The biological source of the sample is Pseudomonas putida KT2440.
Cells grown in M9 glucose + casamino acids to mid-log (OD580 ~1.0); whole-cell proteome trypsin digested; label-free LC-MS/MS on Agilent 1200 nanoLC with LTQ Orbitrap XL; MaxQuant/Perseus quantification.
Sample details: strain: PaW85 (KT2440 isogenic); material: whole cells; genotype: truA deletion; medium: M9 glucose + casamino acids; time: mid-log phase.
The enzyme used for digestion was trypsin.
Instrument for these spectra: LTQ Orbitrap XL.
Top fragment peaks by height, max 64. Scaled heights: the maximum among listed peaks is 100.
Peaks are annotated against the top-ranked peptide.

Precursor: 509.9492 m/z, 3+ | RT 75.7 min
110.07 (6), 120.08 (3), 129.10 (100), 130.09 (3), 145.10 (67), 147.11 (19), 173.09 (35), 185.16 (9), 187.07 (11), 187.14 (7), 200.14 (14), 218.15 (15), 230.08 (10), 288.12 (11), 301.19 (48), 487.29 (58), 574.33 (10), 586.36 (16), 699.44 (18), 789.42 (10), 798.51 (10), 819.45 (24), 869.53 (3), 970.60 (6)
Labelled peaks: 147.11 is y1 +K, 487.29 is y4 +PKD, 586.36 is y5 +V, 699.44 is y6 +I, 798.51 is y7 +V, 869.53 is y8 +A, 970.60 is y9 +T, 173.09 is b2 +TA, 288.12 is b3 +D, 129.10 is y1-H2O, 130.09 is y1-NH3, 145.10 is a2, 187.07 is int. AD
Candidates: {"TADAAGATAVIVPKDK": "75%", "TADAAGATAVLVPKDK": "25%"}
I/L variants: identical fragment masses.